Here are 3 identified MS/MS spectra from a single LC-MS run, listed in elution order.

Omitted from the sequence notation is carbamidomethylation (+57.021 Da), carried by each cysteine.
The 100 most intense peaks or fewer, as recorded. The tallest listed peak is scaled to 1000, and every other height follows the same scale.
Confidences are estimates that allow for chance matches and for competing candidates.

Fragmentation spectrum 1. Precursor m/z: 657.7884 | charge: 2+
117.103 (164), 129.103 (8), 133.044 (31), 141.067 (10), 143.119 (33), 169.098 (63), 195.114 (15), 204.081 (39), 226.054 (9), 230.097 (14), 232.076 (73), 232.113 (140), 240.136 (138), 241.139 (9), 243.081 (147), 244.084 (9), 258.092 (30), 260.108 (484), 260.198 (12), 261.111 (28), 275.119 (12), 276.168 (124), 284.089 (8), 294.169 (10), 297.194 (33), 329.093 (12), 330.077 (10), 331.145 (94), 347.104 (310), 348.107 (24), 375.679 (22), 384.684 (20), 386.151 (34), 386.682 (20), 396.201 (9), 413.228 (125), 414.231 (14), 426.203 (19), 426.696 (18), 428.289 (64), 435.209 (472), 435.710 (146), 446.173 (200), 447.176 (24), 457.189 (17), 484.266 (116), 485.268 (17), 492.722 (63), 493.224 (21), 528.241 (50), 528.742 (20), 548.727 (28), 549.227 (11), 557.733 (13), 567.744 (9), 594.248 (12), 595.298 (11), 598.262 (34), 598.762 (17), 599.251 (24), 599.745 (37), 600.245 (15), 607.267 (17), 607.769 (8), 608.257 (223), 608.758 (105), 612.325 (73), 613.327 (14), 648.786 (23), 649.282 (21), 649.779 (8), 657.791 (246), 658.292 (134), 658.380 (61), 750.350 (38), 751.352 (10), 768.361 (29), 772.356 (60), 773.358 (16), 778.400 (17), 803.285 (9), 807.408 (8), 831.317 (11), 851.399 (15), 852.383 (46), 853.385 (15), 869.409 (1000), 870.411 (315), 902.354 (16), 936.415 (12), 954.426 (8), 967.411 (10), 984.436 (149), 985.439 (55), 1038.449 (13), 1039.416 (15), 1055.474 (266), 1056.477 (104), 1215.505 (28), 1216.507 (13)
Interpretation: VCADPCQAHRT (prob. 0.99)
PTMs: only the fixed ones; Calculated monoisotopic mass: 1313.5605 Da; Observed mass: 1313.562 Da; Order not fixed by the main ion series: none
Fragment matches: 869.41 y7 | 260.11 b2 | 435.21 y7++ | 870.41 y7 isotope | 347.10 int. CAD | 1055.47 y9 | 657.79 precursor++ | 608.26 y10++ | 446.17 b4 | 984.44 y8 | 435.71 y7++ isotope | 232.11 a2 | 658.29 precursor++ isotope | 413.23 y3 | 276.17 y2 | 484.27 y4 | 608.76 y10++ isotope | 1056.48 y9 isotope | 331.15 b3 | 232.08 int. CA | 612.33 y5 | 492.72 y8++ | 772.36 y6 | 985.44 y8 isotope | 528.24 y9++ | 852.38 y7-NH3 | 204.08 int. CA-CO | 750.35 int. PCQAHR | 599.75 y10-NH3++ | 386.15 int. PCQ | 598.26 b10++ | 133.04 imm C(cam) | 258.09 int. PC | 1215.51 y10 | 261.11 b2 isotope | 447.18 b4 isotope | 348.11 int. CAD isotope | 599.25 y10-H2O++ | 648.79 precursor-H2O++ | 493.22 y8++ isotope | 649.28 precursor-H2O++ isotope | 386.68 y6++ | 528.74 y9++ isotope | 426.20 y7-H2O++ | 426.70 y7-NH3++ | 457.19 int. PCQA | 598.76 b10++ isotope | 485.27 y4 isotope | 902.35 b8 | 773.36 y6 isotope | 600.25 y10-NH3++ isotope | 1039.42 b9 | 851.40 y7-H2O | 853.39 y7-NH3 isotope | 414.23 y3 isotope | 230.10 int. PC-CO | 613.33 y5 isotope | 1216.51 y10 isotope | 1038.45 y9-NH3 | 594.25 int. PCQAH | 595.30 y5-NH3 | 831.32 b7 | 967.41 y8-NH3 | 294.17 int. HR | 751.35 int. PCQAHR isotope | 396.20 y3-NH3 | 649.78 precursor-H2O++ 2nd isotope

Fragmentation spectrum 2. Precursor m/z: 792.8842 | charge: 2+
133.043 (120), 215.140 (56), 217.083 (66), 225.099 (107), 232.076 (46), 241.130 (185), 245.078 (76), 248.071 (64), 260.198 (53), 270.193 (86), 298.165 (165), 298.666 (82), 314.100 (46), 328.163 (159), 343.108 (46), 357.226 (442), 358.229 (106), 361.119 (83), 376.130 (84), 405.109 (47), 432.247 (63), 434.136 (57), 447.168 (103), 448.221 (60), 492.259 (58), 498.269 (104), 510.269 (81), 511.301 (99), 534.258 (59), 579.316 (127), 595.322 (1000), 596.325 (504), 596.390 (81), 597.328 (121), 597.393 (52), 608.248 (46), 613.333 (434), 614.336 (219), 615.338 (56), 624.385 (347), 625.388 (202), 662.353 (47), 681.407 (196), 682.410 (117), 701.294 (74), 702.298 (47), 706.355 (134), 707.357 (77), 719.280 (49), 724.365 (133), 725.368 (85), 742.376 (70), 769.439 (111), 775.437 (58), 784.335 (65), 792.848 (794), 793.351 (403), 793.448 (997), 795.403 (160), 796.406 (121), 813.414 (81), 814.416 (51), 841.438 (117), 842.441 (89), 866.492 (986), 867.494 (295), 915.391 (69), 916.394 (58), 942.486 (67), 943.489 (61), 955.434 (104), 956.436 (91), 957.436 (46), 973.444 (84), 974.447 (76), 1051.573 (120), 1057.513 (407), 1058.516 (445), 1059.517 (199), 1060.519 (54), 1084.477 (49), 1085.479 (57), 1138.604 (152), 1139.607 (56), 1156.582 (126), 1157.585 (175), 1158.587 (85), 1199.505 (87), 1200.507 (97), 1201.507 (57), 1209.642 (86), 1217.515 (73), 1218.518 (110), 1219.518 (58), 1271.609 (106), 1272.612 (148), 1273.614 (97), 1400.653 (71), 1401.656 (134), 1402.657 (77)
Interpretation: SCQASGQPPPTIRW (prob. 0.99)
PTMs: only the fixed ones; Calculated monoisotopic mass: 1583.7515 Da; Observed mass: 1583.754 Da; Order not fixed by the main ion series: S1-C2, G6-Q7, P9-W14
Fragment matches: 866.49 y7 | 867.49 y7 isotope | 1138.60 y10 | 133.04 imm C(cam) | 1051.57 y9 | 769.44 y6 | 447.17 b4 | 1209.64 y11 | 376.13 b3 | 248.07 b2 | 1139.61 y10 isotope | 719.28 b7

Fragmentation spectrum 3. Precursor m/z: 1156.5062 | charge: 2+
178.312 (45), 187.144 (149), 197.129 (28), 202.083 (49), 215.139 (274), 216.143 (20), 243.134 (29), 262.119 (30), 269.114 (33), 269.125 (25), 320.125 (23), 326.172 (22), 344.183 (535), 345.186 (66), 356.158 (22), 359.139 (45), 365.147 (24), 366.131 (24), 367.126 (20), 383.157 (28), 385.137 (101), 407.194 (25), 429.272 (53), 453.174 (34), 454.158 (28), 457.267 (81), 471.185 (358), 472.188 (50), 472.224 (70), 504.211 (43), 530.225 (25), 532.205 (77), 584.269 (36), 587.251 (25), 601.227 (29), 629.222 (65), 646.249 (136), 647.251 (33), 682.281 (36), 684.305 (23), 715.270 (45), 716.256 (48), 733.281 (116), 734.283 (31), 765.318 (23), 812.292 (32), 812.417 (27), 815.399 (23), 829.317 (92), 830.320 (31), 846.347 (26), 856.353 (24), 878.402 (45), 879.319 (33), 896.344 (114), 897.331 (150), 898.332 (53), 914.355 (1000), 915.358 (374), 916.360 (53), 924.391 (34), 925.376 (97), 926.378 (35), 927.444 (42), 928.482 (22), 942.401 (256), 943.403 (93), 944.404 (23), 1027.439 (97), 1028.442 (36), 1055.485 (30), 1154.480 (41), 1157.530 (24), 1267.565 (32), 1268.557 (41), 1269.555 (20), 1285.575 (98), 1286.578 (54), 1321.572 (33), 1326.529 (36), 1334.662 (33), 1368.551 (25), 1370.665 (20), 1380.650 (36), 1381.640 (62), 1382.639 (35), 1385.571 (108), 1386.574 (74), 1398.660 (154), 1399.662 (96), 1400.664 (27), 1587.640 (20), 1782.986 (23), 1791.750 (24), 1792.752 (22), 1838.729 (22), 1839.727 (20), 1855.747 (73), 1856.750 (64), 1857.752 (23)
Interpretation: TLEIPGNSDPNM[+15.9949]IPDGDFNSY (prob. 0.98)
PTMs: oxidation on M12; Calculated monoisotopic mass: 2310.9951 Da; Observed mass: 2310.998 Da; Order not fixed by the main ion series: T1-L2, P5-N7, P10-M12, P14-D17, S20-Y21
Fragment matches: 914.36 y8 | 344.18 b3 | 915.36 y8 isotope | 471.19 int. PGNSD | 215.14 b2 | 1398.66 b13 | 897.33 y8-NH3 | 187.14 a2 | 646.25 int. PDGDFN | 896.34 y8-H2O | 1385.57 y12 | 385.14 int. PDGD | 1285.58 b12 | 1027.44 y9 | 1399.66 b13 isotope | 457.27 b4 | 532.21 int. PDGDF | 1386.57 y12 isotope | 1855.75 y17 | 472.22 int. PNM[+15.9949]I | 345.19 b3 isotope | 1856.75 y17 isotope | 1381.64 b13-NH3 | 1286.58 b12 isotope | 916.36 y8 2nd isotope | 898.33 y8-NH3 isotope | 429.27 a4 | 472.19 int. PGNSD isotope | 202.08 int. NS | 359.14 int. PNM[+15.9949] | 927.44 b9 | 1268.56 b12-NH3 | 1380.65 b13-H2O | 1028.44 y9 isotope | 1382.64 b13-NH3 isotope | 1321.57 y12-CH4SO | 647.25 int. PDGDFN isotope | 1334.66 b13-CH4SO | 269.11 y2 | 1267.57 b12-H2O | 262.12 int. FN | 243.13 int. LE | 383.16 y3 | 197.13 b2-H2O | 812.42 b8 | 1400.66 b13 2nd isotope | 530.23 y4 | 1368.55 y12-NH3 | 269.13 int. PGN | 1791.75 y17-CH4SO | 365.15 y3-H2O | 366.13 y3-NH3 | 320.13 int. GDF | 684.31 int. PNM[+15.9949]IPD | 1857.75 y17 2nd isotope | 1838.73 y17-NH3 | 1792.75 y17-CH4SO isotope | 326.17 b3-H2O | 356.16 int. PGNS | 1370.67 a13 | 1839.73 y17-NH3 isotope | 1587.64 y14 | 216.14 b2 isotope | 1269.56 b12-NH3 isotope

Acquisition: The sample was obtained from Homo sapiens. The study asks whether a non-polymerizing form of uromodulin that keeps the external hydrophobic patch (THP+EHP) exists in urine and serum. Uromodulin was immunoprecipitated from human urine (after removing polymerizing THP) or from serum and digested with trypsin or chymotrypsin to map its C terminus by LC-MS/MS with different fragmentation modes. Experimental condition: method: Orbitrap Fusion Lumos, chymotrypsin digest, EThcD. Digestion enzyme: chymotrypsin. Method used for fragmentation: HCD.